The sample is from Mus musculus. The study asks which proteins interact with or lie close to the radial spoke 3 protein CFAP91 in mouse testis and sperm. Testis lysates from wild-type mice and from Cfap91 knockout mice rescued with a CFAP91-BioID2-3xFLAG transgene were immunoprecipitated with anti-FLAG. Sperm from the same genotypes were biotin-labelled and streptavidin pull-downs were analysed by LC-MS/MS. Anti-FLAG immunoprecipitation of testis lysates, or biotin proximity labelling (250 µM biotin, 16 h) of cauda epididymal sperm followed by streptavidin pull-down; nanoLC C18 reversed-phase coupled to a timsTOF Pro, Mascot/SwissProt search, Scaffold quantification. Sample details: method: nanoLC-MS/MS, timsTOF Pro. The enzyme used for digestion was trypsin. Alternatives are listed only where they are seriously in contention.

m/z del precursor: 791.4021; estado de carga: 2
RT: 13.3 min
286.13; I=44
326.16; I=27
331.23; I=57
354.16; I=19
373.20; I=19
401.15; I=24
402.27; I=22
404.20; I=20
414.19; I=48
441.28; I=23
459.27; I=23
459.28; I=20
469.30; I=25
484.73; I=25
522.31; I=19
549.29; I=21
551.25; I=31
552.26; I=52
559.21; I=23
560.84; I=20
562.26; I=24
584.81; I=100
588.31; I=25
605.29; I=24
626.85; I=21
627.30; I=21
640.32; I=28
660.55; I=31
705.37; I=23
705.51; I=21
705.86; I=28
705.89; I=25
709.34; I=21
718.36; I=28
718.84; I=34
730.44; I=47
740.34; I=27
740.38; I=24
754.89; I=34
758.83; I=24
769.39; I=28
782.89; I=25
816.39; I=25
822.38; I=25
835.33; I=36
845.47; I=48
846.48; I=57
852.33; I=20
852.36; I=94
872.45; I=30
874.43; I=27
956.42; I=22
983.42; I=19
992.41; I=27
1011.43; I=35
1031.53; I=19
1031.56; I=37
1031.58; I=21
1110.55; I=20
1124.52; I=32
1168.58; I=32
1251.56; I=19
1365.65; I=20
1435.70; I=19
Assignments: 331.23 is y3 +LAK, 459.28 is y4 +Q, 730.44 is y7 +SAL, 845.47 is y8 +D, 1031.56 is y9 +W, 1168.58 is y10 +H, 584.81 is y10²⁺, 705.37 is y12²⁺ +LQ, 414.19 is b3 +[Carbamidomethyl]-DLQ, 551.25 is b4 +H, 852.36 is b6 +WD, 562.26 is b9²⁺ +SAL, 1251.56 is b10 +Q, 1435.70 is b12 +LA, 718.36 is b12²⁺, 441.28 is y4-H2O, 640.32 is y11-NH3²⁺, 835.33 is b6-NH3, 992.41 is b8-H2O, 709.34 is b12-H2O²⁺, 782.89 is precursor-NH3²⁺
Putative peptide: [Carbamidomethyl]-DLQHWDSALQLAK
Confidence in the match: low, 50%
Could also be: D[Carbamidomethyl]LQHWDSALQLAK - very low, 35%
The doubt is over which residue is modified.
Protein match: WD repeat-containing protein 19 (Wdr19, Q3UGF1) | Position in protein: 755-767 | Taxon: Mus musculus